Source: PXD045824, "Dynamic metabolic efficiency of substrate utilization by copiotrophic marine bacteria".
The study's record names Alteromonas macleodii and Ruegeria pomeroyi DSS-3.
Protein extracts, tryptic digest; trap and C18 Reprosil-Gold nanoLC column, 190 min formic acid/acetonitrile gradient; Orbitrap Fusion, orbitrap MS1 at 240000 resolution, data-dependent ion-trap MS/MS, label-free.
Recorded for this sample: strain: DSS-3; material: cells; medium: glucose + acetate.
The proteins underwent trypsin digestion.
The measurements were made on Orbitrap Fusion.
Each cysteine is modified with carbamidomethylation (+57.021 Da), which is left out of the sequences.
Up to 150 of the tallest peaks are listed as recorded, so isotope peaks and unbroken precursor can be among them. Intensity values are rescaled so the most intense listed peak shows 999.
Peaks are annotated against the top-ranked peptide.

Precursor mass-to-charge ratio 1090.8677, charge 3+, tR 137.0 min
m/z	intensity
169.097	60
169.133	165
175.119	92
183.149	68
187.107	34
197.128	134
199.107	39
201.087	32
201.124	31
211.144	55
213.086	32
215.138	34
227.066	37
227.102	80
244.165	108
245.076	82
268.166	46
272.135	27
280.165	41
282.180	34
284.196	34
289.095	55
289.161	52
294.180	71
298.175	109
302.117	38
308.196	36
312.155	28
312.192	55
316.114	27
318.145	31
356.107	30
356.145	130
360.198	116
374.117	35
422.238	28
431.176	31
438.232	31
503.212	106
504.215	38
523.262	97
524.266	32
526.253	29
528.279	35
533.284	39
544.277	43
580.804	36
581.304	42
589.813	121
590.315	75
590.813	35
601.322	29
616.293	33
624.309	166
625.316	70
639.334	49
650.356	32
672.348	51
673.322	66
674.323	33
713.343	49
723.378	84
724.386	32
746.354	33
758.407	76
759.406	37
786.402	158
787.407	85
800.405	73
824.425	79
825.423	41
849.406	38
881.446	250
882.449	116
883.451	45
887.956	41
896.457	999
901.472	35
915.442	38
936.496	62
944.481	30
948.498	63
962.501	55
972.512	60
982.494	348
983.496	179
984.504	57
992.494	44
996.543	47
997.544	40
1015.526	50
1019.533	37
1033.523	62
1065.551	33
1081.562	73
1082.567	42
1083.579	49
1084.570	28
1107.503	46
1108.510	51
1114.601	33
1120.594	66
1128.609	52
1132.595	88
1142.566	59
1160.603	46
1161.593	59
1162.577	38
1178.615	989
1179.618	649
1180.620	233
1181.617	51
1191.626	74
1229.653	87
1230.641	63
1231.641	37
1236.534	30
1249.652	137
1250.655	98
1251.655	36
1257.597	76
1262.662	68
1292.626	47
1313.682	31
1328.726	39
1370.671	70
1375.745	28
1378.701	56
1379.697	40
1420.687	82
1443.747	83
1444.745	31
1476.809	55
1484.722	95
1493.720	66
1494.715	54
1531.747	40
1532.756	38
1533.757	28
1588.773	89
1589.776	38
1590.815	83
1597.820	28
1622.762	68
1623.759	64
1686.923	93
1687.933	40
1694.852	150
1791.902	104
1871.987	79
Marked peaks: y1 at 175.119 | y2 at 289.161 | y3 at 360.198 | y4 at 523.262 | y5 at 624.309 | y6 at 723.378 | y7 at 824.425 | y8 at 881.446 | y9 at 982.494 | y10 at 1081.562 | y11 at 1178.615 | y11++ at 589.813 | y12 at 1249.652 | y13 at 1378.701 | y14 at 1493.720 | y15 at 1622.762 | b3 at 284.196 | b6 at 639.334 | b7 at 786.402 | b9 at 996.543 | b10 at 1083.579 | b11 at 1230.641 | y2-NH3 at 272.135 | y11-H2O at 1160.603 | y11-NH3 at 1161.593 | y11-H2O++ at 580.804 | b10-H2O at 1065.551 | b12-H2O at 1313.682 | b14-H2O at 1531.747 | a7 at 758.407 | internal GLP at 268.166 | internal PLS-H2O at 280.165 | internal PLS at 298.175 | internal DEA at 316.114 | internal MSV at 318.145 | internal EDE-H2O at 356.107 | internal PEE at 356.145 | internal EDE at 374.117 | internal SVED at 431.176 | internal PEEF at 503.212 | internal PEEF 13C at 504.215 | y4 13C at 524.266 | y11-H2O++ 13C at 581.304 | y11++ 13C at 590.315 | y11++ 13C2 at 590.813 | y5 13C at 625.316 | y6 13C at 724.386 | a7 13C at 759.406 | b7 13C at 787.407 | y7 13C at 825.423 | y8 13C at 882.449 | y8 13C2 at 883.451 | y9 13C at 983.496 | y9 13C2 at 984.504 | b9 13C at 997.544 | y10 13C at 1082.567 | y11 13C at 1179.618 | y11 13C2 at 1180.620 | y11 13C3 at 1181.617 | b11 13C at 1231.641 | y12 13C at 1250.655 | y12 13C2 at 1251.655 | y13 13C at 1379.697 | y14 13C at 1494.715 | b14-H2O 13C at 1532.756 | b14-H2O 13C2 at 1533.757 | y15 13C at 1623.759
Rank 1: IGLPEEFPLSFTMSVEDEAPVTGTVTYANR, almost certain
Modifications: none; Chemical formula: C146H224N34O49S; Monoisotopic mass: 3269.5802 Da; Backbone bonds with an ion: 21 of 29; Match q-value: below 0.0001; From protein: DUF2125 domain-containing protein (SPO3441, Q5LMX1); Location: 94-123; Precursor neutral mass: 3269.581 Da